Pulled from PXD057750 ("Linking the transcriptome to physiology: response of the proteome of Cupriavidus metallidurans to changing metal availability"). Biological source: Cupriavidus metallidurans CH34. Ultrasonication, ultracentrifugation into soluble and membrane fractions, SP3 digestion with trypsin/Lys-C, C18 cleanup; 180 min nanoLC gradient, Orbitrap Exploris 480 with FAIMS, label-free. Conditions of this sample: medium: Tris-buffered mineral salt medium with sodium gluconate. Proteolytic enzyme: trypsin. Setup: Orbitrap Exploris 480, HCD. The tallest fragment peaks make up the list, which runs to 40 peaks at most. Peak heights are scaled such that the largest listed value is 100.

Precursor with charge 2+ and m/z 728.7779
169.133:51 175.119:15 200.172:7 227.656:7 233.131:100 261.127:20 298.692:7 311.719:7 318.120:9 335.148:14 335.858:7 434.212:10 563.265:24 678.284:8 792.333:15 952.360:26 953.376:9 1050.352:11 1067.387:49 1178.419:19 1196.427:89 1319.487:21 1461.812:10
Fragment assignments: y1 +R (175.119) | y2 +C(+57.02) (335.148) | y3 +V (434.212) | y4 +E (563.265) | y5 +D (678.284) | y6 +N (792.333) | y7 +C(+57.02) (952.360) | y8 +D (1067.387) | y9 +E (1196.427) | b2 +M(+15.99)I (261.127) | y2-NH3 (318.120) | y8-NH3 (1050.352) | y9-H2O (1178.419) | a2 (233.131)
Sequence: M(+15.99)IEDC(+57.02)NDEVC(+57.02)R
How sure: high, 99%
Runners-up: n/a
Mods: oxidation on M1, carbamidomethylation on C5 and carbamidomethylation on C10 | Chemical formula: C54H89N17O24S3 | Precursor mass error: -1.1 ppm | Share of listed intensity explained: 76% | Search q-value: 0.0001 | Neutral mass: 1455.541 Da